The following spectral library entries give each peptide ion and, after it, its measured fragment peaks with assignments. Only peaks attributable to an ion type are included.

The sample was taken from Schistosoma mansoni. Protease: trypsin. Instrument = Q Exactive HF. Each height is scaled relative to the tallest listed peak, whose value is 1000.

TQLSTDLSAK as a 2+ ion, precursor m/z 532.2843
74.060 <187> [a1]
84.045 <140> [imm Q-NH3]
84.081 <97> [imm K-NH3]
86.097 <1000> [imm L/I]
129.102 <124> [y1-H2O]
130.086 <36> [y1-NH3]
147.113 <46> [y1]
201.123 <211> [y2-NH3]
212.103 <65> [b2-H2O]
230.113 <213> [b2]
304.114 <29> [STD internal]
305.181 <81> [y3]
329.182 <57> [QLS internal]
418.264 <82> [y4]
634.341 <26> [y6]
703.360 <28> [y7-H2O]
721.369 <186> [y7]
816.445 <37> [y8-H2O]
834.455 <395> [y8]
Assignment confidence: 99%

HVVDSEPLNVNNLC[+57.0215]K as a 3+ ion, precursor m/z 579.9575
129.102 <990> [y1-H2O]
130.086 <174> [y1-NH3]
147.112 <221> [y1]
209.139 <235> [a2]
237.134 <402> [b2]
307.143 <254> [y2]
327.203 <171> [LNV internal]
451.231 <289> [b4]
538.261 <198> [b5]
648.313 <291> [y5]
649.291 <399> [b6-H2O]
667.304 <1000> [b6]
747.383 <104> [y6]
844.395 <161> [y7-NH3]
861.421 <890> [y7]
974.511 <230> [y8]
Assignment confidence: 99%

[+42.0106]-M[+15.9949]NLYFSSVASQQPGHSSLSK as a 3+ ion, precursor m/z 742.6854
159.112 <19> [SV-CO internal]
162.059 <20> [a1]
187.107 <20> [SV internal]
190.053 <711> [b1]
200.139 <174> [NL-CO internal]
228.134 <69> [NL internal]
234.144 <42> [y2]
283.144 <108> [YF-CO internal]
304.095 <572> [b2]
311.139 <41> [YF internal]
345.177 <30> [SSVA internal]
389.185 <98> [a3]
391.199 <38> [NLY internal]
417.180 <242> [b3]
434.260 <46> [y4]
521.294 <96> [y5]
579.289 <38> [PGHSSL internal]
580.244 <30> [b4]
658.353 <30> [y6]
794.418 <52> [y8-H2O]
812.425 <1000> [y8]
923.453 <193> [y9-NH3]
1051.518 <53> [y10-NH3]
1068.556 <44> [y10]
1155.573 <278> [y11]
1226.616 <373> [y12]
1499.732 <117> [y15]
Assignment confidence: 99%

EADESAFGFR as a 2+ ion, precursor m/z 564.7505
84.045 <466> [imm E-H2O]
88.039 <248> [imm D]
102.055 <504> [a1]
120.081 <578> [imm F]
173.092 <327> [a2]
175.118 <563> [y1]
183.076 <164> [b2-H2O]
379.207 <199> [y3]
526.275 <475> [y4]
597.313 <317> [y5]
684.343 <1000> [y6]
928.410 <558> [y8]
Assignment confidence: 99%